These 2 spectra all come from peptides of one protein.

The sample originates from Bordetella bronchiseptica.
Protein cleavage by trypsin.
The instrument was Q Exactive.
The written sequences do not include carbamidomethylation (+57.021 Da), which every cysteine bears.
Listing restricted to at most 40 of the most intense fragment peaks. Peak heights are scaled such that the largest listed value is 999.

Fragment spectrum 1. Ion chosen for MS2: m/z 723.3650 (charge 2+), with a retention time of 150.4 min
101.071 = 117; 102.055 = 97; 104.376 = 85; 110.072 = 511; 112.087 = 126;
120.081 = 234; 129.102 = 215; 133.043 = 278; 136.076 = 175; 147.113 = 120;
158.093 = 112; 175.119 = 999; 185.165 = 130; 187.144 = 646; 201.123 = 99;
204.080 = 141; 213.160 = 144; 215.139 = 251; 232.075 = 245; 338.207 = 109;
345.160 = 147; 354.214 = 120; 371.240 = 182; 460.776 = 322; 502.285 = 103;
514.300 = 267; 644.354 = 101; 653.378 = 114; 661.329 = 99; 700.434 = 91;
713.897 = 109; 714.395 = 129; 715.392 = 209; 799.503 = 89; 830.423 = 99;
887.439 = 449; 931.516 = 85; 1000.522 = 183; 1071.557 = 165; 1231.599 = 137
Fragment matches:
* 175.119 = y1
* 187.144 = a2
* 887.439 = y9
* 133.043 = C(cam) immonium
* 215.139 = b2
* 232.075 = int CA
* 715.392 = y7
* 1000.522 = y10
* 371.240 = y3
* 1071.557 = y11
* 345.160 = int ICA
* 204.080 = int CA-CO
* 1231.599 = y12
* 112.087 = R-NH3 immonium
* 354.214 = y3-NH3
* 158.093 = y1-NH3
* 502.285 = y4
* 644.354 = y6
* 830.423 = y8
Top candidate: TICALGDAAAMPVR
Estimated confidence: confident

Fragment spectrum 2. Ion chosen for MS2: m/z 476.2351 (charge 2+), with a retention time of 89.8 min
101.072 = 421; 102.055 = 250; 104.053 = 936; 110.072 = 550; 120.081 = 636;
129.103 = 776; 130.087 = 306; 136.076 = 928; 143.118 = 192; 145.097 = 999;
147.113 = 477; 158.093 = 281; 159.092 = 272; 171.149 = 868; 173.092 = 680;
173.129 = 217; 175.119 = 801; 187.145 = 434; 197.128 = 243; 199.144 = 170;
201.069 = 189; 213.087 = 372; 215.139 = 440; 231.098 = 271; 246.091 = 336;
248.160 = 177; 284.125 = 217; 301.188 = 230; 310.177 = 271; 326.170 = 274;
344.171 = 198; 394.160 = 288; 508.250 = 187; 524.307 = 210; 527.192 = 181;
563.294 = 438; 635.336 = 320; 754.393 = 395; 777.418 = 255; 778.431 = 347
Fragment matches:
* 104.053 = M immonium
* 136.076 = Y immonium
* 129.103 = y1-H2O
* 147.113 = y1
* 246.091 = b2
* 635.336 = y5
* 130.087 = y1-NH3
* 326.170 = int PDL
* 310.177 = y2
* 284.125 = int APD
Top candidate: MNAPDLYK
Estimated confidence: confident

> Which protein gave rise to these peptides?
NADH-quinone oxidoreductase subunit F (nuoF, A0ABR4RLX1).

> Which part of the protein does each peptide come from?
MNAPDLYK (1-8), TICALGDAAAMPVR (417-430).

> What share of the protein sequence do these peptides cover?
The sequence coverage is 22 of 455 residues, equal to 5%.